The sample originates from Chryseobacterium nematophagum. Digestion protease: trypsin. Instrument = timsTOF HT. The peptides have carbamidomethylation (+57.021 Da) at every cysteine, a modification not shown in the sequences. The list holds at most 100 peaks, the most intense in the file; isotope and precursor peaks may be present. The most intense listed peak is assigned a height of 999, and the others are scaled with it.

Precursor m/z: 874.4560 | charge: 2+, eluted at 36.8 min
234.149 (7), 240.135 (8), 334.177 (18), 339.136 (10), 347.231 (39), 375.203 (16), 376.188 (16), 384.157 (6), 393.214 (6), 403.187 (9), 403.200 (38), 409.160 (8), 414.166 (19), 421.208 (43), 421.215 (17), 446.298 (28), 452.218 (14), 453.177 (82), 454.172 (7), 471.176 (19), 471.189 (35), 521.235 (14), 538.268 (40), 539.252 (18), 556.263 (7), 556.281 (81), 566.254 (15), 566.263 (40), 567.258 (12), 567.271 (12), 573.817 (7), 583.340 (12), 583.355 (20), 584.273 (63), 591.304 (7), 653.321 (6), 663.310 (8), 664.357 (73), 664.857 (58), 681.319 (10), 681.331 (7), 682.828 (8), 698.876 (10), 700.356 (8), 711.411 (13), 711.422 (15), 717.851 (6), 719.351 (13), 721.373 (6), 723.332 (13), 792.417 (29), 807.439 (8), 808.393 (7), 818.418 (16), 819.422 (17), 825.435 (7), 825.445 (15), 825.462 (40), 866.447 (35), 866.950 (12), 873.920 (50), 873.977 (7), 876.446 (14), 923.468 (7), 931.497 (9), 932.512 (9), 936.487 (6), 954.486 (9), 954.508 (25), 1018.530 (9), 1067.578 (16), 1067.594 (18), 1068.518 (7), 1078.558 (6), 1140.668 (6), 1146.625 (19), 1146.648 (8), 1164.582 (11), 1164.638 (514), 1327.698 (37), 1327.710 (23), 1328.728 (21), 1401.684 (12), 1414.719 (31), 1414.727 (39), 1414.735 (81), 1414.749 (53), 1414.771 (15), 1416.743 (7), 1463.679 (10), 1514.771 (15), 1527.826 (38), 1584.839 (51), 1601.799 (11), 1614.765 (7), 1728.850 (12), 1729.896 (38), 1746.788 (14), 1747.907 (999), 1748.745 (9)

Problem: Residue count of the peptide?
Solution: 15 residues long.

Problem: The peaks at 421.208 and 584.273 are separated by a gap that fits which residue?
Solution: Delta = 163.065; match: tyrosine (Y) (residue mass 163.063).

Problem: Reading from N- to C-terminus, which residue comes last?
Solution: Lysine, i.e. K.

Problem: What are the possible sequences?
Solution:
#1 YGISYPLENQHVLSK: 0.99

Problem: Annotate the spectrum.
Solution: p = 1747.907 | y10 = 1164.638 | y12 = 1414.735 | a5 = 556.281 | y11^2 = 664.357 | b5 = 584.273 | y11^2 isotope = 664.857 | y14 = 1584.839 | b4 = 421.208 | y7 = 825.462 | b5-18 = 566.263 | y3 = 347.231 | b4-18 = 403.200 | y13 = 1527.826 | y11 = 1327.698 | y4 = 446.298 | y8 = 954.508 | y5 = 583.355 | y10-18 = 1146.625 | b3 = 334.177 | y9 = 1067.578 | b13 = 1514.771 | PLENQH internal = 719.351 | y6 = 711.411 | b5-18 isotope = 567.271 | b12 = 1401.684 | b14 = 1601.799 | y12-18^2 = 698.876 | b6-18 = 663.310 | y7-18 = 807.439 | y10-18^2 = 573.817 | y2 = 234.149 | b6 = 681.331 | y8-18 = 936.487 | a4 = 393.214

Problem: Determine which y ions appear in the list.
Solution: y2, y3, y4, y5, y6, y7, y8, y9, y10, y11, y12, y13 and y14.

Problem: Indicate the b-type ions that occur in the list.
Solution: b3, b4, b5, b6, b12, b13 and b14.

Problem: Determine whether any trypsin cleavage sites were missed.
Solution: No missed sites.

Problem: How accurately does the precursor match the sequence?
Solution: The deviation from the calculated m/z of 874.4543 is +1.9 ppm.